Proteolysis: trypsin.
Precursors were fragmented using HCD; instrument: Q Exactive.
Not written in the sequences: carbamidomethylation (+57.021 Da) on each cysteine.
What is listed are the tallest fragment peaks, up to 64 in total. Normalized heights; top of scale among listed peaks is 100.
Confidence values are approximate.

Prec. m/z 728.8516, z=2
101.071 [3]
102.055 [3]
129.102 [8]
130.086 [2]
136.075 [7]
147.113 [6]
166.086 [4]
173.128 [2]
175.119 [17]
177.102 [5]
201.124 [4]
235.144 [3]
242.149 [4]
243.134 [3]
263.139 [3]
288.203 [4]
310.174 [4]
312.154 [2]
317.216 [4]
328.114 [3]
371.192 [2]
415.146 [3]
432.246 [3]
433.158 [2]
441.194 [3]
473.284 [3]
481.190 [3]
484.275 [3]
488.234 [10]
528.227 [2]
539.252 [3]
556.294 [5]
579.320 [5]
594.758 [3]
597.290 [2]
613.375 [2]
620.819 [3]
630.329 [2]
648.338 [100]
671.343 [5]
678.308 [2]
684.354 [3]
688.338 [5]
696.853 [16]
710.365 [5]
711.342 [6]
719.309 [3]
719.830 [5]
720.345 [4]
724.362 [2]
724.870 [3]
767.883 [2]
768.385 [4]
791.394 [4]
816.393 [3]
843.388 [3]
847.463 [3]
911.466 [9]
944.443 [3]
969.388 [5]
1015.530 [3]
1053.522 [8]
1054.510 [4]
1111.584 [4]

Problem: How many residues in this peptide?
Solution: The peptide has 13 residues.

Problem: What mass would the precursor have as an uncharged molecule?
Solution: The neutral mass is 1455.689 Da, from (m/z − 1.00728) × 2.

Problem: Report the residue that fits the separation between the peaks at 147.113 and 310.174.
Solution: The residue mass of tyrosine (Y) is 163.063, which matches the gap of 163.061.

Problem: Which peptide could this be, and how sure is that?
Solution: N[Deamidated]TESLGM[Oxidation]KPTAYK, probability 0.99

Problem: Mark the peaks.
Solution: imm(E) 102.06, y1-H2O+ 129.10, y1-NH3+ 130.09, imm(Y) 136.08, y1+ 147.11, y2+ 310.17, b3-H2O+ 328.11, b4-H2O+ 415.15, b4+ 433.16, b9++ 488.23, b5-H2O+ 528.23, y10++ 556.29, y5+ 579.32, y11++ 620.82, y12++ 671.34, p-CH4SO++ 696.85, p-NH3++ 720.35, y8+ 911.47, y10+ 1111.58

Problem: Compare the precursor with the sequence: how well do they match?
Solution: By calculation the m/z is 728.8530, which means an error of -2.0 ppm.